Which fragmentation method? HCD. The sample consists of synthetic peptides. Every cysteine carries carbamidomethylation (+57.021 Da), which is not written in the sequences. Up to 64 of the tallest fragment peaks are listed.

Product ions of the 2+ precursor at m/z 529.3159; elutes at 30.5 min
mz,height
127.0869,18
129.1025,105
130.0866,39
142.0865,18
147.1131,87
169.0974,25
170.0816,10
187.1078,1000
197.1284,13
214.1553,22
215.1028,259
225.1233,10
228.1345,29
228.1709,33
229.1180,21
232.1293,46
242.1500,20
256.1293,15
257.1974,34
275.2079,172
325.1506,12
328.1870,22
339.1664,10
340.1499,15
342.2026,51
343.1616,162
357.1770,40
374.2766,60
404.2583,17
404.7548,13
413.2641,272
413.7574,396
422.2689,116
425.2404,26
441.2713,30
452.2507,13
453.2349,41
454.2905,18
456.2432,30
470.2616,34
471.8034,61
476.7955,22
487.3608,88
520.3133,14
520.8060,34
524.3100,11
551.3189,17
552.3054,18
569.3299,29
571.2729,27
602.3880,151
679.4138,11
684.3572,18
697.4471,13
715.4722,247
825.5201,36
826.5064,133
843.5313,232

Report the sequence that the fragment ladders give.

Precursor neutral mass is 1056.617 Da (m/z 529.3159, charge state 2+).

Take water plus a proton (19.018) as the start and read the y series from the C-terminus:
y1 147.1131: +128.0953 = K
y2 275.2079: +128.0948 = K
y3 374.2766: +99.0687 = V
y4 487.3608: +113.0842 = L/I
y5 602.3880: +115.0272 = D
y6 715.4722: +113.0842 = L/I
y7 843.5313: +128.0591 = Q
Delta (MH+ - last y): 214.09 = a gap consistent with D + V

Here is the b series, read from the N-terminus and starting from a proton (1.007):
b2 215.1028: +214.0955 = a gap consistent with D + V
b3 343.1616: +128.0588 = Q
b4 456.2432: +113.0816 = L/I
b5 571.2729: +115.0297 = D
b6 684.3572: +113.0843 = L/I
Beyond the last b ion, up to the whole peptide (MH+, less water): 355.26 = a gap, not read here

From these steps alone: (214.0955 Da)QLDLVKK. L = Leu or Ile.

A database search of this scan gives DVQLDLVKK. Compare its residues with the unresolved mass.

- DV: calculated 214.095, observed 214.0955
The whole peptide comes to 1056.618 Da, against 1056.617 measured.

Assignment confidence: 99%
Fragment assignments: [(147.1131, "y1"), (275.2079, "y2"), (374.2766, "y3"), (487.3608, "y4"), (602.3880, "y5"), (715.4722, "y6"), (843.5313, "y7"), (422.2689, "y7(2+)"), (471.8034, "y8(2+)"), (215.1028, "b2"), (343.1616, "b3"), (456.2432, "b4"), (571.2729, "b5"), (684.3572, "b6"), (129.1025, "y1-H2O"), (130.0866, "y1-NH3"), (257.1974, "y2-H2O"), (825.5201, "y7-H2O"), (826.5064, "y7-NH3"), (413.2641, "y7-H2O(2+)"), (413.7574, "y7-NH3(2+)"), (325.1506, "b3-H2O"), (187.1078, "a2"), (520.3133, "p-H2O(2+)"), (520.8060, "p-NH3(2+)"), (214.1553, "int QL-CO"), (228.1345, "int VQ"), (228.1709, "int VK"), (229.1180, "int LD"), (242.1500, "int QL"), (328.1870, "int DLV"), (342.2026, "int LDL"), (357.1770, "int QLD"), (441.2713, "int LDLV"), (470.2616, "int QLDL")]